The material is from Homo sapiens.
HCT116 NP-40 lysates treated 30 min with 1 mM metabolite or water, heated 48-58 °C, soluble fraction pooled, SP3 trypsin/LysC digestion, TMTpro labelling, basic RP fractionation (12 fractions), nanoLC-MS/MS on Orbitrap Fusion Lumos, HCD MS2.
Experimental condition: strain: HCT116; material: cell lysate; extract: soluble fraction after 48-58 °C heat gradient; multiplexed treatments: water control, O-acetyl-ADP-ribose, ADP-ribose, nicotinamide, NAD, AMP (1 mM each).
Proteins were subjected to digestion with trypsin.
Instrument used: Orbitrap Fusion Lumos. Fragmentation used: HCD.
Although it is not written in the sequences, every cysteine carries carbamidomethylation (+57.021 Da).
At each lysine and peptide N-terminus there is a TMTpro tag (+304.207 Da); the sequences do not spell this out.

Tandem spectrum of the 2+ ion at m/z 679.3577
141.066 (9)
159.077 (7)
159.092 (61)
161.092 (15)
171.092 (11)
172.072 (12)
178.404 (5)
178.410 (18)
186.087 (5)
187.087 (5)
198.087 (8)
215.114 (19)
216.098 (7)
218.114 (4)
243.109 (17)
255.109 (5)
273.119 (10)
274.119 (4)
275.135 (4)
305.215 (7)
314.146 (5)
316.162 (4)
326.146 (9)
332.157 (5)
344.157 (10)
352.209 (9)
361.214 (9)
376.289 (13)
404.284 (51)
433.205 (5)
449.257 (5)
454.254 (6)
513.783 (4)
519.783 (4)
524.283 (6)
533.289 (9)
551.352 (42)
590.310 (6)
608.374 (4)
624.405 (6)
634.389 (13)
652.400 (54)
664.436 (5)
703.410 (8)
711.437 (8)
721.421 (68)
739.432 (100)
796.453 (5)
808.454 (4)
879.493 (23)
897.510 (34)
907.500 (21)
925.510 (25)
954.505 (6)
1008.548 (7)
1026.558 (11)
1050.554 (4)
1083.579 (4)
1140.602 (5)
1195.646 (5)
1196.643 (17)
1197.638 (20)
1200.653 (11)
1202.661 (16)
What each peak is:
ion	m/z
b4	739.432
b4-H2O	721.421
imm(W)	159.092
b3	652.400
b1	404.284
b2	551.352
b5	925.510
b5-H2O	907.500
GGGA internal	243.109
y2	161.092
a1	376.289
b3-H2O	634.389
GGG internal	172.072
b6	1026.558
TGGG internal	273.119
TG-H2O internal	141.066
a4	711.437
TGG-H2O internal	198.087
TG internal	159.077
TGG internal	216.098
b6-H2O	1008.548
tag ion	305.215
a3	624.405
y6	433.205
b8	1140.602
GGA internal	186.087
y5	332.157
y3	218.114
b7	1083.579
SW internal	274.119
y4	275.135
Best match: VFTSWTGGGAA
P(correct): 99%
Not ruled out: none
Molecular formula: C56[13C]7H93N13[15N]2O18; Monoisotopic mass: 1356.6999 Da; Mass error: +0.7 ppm; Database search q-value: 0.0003; Protein: Protease 1 (P15636); Neutral mass: 1356.701 Da; Specificity: one end was not made by the enzyme; Order taken from the database: none